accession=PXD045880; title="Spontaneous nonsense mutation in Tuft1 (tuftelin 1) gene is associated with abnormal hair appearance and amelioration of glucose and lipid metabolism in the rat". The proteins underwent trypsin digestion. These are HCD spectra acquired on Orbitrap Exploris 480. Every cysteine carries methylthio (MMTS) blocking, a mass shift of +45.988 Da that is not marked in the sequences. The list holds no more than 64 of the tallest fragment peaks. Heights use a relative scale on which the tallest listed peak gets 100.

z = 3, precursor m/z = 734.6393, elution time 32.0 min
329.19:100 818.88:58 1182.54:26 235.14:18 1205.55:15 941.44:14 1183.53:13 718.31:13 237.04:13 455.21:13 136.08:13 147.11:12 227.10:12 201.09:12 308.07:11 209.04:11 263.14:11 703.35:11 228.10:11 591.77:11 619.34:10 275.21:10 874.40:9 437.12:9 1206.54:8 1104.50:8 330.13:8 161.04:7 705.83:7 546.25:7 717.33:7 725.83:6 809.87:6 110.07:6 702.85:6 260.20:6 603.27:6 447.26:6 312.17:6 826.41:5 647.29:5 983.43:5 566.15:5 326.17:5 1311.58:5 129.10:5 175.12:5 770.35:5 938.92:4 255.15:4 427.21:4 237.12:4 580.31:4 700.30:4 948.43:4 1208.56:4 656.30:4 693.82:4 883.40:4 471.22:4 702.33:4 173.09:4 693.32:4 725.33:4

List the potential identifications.
SCAEEPEVEPEAHEGDGDKK (very high)

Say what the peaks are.
110.07 → immonium H
129.10 → y1-H2O
147.11 → y1
209.04 → a2
237.04 → b2
275.21 → y2
308.07 → b3
326.17 → PEV internal
330.13 → AEE internal
437.12 → b4
447.26 → y4
455.21 → EPEV internal
566.15 → b5
591.77 → y11^2+
647.29 → y12-H2O^2+
656.30 → y12^2+
705.83 → y13^2+
770.35 → y14^2+
809.87 → y15-H2O^2+
818.88 → y15^2+
874.40 → y16-H2O^2+
883.40 → y16^2+
938.92 → y17-H2O^2+
983.43 → y18^2+
1182.54 → y11
1311.58 → y12

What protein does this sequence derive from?
Hepatoma-derived growth factor (Hdgf, Q8VHK7), residues 107 to 126.

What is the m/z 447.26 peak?
The ion at m/z 447.26 is y4, corresponding to the last 4 residues (GDKK), charge 1+.